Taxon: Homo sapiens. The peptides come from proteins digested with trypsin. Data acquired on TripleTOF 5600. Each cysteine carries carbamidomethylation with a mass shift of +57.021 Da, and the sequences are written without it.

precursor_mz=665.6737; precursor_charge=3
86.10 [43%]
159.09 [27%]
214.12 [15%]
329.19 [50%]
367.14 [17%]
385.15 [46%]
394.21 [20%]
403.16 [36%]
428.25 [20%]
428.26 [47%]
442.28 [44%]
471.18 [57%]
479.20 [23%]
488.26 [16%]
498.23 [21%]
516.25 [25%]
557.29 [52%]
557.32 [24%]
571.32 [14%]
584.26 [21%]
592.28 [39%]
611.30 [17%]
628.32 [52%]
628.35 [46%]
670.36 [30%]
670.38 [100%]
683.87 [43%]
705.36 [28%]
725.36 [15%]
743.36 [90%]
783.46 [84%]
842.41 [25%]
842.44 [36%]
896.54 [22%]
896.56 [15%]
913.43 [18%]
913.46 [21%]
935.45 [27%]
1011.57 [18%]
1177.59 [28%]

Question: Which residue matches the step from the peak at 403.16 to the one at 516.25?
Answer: The distance between the peaks is 113.09, which fits the residue mass of leucine or isoleucine (L/I), 113.08.

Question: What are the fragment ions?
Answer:
imm. L/I 86.10
imm. W 159.09
y3 329.19
b3-18 385.15
b3 403.16
y4 428.26
b4-18 498.23
b4 516.25
y5 557.29
internal PGSNDL 584.26
y6 670.38
y13^2 683.87
y7 783.46
y8 896.56
y9 1011.57

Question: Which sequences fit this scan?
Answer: ESWLLPGSNDLLLEVGPR
Probability: 0.90
Alternative assignments: -

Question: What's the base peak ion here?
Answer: m/z 670.38: y6, the last 6 residues (LEVGPR), charge 1+.

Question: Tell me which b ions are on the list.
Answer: b3 and b4.

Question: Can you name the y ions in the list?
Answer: y3, y4, y5, y6, y7, y8, y9 and y13.